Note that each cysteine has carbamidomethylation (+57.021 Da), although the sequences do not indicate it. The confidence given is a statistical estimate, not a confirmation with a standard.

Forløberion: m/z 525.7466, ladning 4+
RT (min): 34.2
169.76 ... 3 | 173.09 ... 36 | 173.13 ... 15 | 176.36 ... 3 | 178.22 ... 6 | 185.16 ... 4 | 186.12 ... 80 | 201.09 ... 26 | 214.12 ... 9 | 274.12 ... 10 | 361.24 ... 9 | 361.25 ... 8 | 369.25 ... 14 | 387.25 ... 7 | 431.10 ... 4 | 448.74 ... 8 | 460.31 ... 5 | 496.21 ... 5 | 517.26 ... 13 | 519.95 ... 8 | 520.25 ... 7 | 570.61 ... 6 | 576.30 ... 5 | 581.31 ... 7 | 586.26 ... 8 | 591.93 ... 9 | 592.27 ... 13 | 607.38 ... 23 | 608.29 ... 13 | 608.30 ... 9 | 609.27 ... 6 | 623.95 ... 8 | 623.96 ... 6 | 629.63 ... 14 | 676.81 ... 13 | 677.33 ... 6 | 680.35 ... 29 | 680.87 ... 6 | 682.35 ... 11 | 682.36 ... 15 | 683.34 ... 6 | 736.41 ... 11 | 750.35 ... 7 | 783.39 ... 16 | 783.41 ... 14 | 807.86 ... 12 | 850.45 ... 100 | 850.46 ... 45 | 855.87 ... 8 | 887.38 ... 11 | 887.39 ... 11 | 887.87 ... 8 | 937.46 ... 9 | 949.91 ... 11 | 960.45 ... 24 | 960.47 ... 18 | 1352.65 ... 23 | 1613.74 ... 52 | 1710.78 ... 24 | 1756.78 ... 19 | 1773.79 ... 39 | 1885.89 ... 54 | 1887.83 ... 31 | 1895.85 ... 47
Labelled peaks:
581.31 y4
682.35 y5 +T
783.39 y6 +T
448.74 y7 2+ +L
608.29 y10 2+ +GM(+15.99)D
1352.65 y11 +H
676.81 y11 2+
750.35 y12 2+ +F
1613.74 y13 +N
1773.79 y14 +C
887.39 y14 2+
591.93 y14 3+
629.63 y15 3+ +L
214.12 b2 +NV
186.12 a2
Putative peptide: NVLCNFHGM(+15.99)DLTTDKYR, very strong
PTMs: oxidation on M9
Mass error: +0.4 ppm
Protein: Small ribosomal subunit protein eS1 (RpS3A, P55830)
Protein's organism: Drosophila melanogaster
Residues the ladder does not order: N1-V2, G8-D10, D14-R17

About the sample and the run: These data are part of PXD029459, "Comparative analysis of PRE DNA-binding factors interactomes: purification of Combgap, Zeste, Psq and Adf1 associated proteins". Source organism: Drosophila melanogaster. The sample: strain: S2 cells; material: nuclear extract; extract: immunoprecipitation eluate. The peptides come from proteins digested with trypsin. Data were collected on Orbitrap Fusion Lumos.